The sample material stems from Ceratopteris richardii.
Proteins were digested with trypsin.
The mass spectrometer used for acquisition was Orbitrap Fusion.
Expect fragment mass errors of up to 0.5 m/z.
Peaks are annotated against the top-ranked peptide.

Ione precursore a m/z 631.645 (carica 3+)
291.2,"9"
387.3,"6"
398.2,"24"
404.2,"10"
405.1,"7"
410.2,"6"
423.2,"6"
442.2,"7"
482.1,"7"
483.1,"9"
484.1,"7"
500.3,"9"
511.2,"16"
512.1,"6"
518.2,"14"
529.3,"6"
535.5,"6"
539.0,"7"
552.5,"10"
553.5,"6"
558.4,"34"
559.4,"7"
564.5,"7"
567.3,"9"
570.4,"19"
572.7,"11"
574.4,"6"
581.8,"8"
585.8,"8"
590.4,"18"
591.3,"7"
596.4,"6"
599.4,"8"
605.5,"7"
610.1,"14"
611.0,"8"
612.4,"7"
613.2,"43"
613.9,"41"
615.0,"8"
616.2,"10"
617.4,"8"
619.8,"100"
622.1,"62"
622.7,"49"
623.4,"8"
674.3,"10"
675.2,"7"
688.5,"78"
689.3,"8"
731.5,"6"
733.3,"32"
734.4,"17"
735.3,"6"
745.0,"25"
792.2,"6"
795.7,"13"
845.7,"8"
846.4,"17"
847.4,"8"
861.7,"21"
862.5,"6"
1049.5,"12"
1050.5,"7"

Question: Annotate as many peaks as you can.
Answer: y_6 (731.5), y_11++ (610.1), y_13++ +VG (688.5), y_14++ +I (745.0), y_16++ +TT (845.7), b_5 (518.2), b_7 +VG (674.3), b_9 +DG (846.4), b_12++ +STQ (581.8), b_5-H2O (500.3), b_6-H2O (599.4), b_12-H2O++ (572.7), y_15++ or b_16++ (795.7), b_9 iso1 (847.4)

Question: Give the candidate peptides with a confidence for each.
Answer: DSTTIVGDGSTQEEVAKR
Confidence: very high